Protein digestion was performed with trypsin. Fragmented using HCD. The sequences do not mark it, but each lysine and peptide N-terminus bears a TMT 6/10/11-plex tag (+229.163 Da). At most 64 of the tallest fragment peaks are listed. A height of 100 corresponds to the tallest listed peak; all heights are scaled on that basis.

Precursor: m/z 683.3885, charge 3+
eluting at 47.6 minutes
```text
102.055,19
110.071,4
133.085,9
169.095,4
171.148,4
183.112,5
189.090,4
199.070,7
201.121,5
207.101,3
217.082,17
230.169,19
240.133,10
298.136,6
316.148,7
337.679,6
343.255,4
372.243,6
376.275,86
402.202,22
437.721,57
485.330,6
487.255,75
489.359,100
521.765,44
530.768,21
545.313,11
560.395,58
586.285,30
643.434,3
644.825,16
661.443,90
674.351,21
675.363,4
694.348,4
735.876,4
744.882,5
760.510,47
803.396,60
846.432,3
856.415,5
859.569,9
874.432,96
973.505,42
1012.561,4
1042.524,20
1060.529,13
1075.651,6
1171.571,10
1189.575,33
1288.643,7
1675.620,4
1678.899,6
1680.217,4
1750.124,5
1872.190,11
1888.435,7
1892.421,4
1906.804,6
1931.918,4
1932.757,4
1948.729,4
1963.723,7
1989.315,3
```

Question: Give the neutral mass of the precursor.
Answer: Result 2047.144 Da; calc: (m/z − 1.00728) × 3.

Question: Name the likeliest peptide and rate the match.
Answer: {"ESVEEAVSEVVTALK": 0.90}

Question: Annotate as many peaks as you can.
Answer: {"y2": 489.359, "b6": 874.432, "y4": 661.443, "y1": 376.275, "b5": 803.396, "y3": 560.395, "y5": 760.510, "b7": 973.505, "b9": 1189.575, "b4": 674.351, "b8-H2O": 1042.524, "cleaved tag": 230.169, "immonium E": 102.055, "int SE": 217.082, "b8": 1060.529, "b3": 545.313, "b9-H2O": 1171.571, "int SVE": 316.148, "int SE-H2O": 199.070, "b10": 1288.643, "int SVE-H2O": 298.136, "y5-NH3++": 372.243, "y8": 1075.651, "b6-H2O": 856.415, "int VT-H2O": 183.112, "int VT": 201.121, "y4-H2O": 643.434}

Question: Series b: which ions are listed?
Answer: b3, b4, b5, b6, b7, b8, b9 and b10.

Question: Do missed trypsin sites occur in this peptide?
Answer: Missed sites: 0.